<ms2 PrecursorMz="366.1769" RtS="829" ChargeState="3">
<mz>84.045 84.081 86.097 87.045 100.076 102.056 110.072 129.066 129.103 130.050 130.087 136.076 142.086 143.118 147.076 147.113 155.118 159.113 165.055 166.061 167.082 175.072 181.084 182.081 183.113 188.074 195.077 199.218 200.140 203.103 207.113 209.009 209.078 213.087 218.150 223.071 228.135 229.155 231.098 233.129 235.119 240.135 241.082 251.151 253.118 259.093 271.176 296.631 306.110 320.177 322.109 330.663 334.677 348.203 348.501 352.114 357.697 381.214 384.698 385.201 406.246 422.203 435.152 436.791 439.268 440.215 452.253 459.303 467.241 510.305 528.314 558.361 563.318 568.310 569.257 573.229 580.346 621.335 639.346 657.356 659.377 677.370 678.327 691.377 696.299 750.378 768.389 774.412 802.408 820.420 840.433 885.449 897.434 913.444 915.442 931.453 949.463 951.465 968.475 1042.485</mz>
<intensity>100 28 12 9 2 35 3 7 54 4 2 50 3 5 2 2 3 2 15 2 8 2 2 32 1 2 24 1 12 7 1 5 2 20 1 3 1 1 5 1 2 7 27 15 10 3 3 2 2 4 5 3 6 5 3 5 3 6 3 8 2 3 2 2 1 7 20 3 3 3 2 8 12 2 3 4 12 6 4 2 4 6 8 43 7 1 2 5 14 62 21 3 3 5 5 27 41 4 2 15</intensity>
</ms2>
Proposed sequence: EEEEKAKAY [0.99]
Elemental formula: C47H73N11O19
Monoisotopic mass: 1095.5084 Da
Error: +0.4 ppm
Share of listed intensity explained: 51%
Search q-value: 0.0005
Protein match: Zinc finger matrin-type protein 2 (ZMAT2, Q96NC0)
Location: 151-159
Species: Homo sapiens
Neutral mass: 1095.509 Da
Residues whose order the peaks leave open: none
Peak labels: 182.081 y1, 253.118 y2, 381.214 y3, 452.253 y4, 580.346 y5, 259.093 b2, 915.442 b8, 563.318 y5-NH3, 691.377 y6-H2O, 820.420 y7-H2O, 949.463 y8-H2O, 241.082 b2-H2O, 897.434 b8-H2O, 102.056 a1, 231.098 a2, 271.176 int(AKA), 84.045 imm E-H2O, 84.081 imm K-NH3, 136.076 imm Y

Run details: The sample was obtained from Homo sapiens. Recorded for this sample: material: lung tumor tissue; clinical group: non-small cell lung carcinoma; extract: MHC class I immunoprecipitation (W6/32), eluted peptides. The peptides were not produced by a protease digestion step. MS/MS acquired on orbitrap.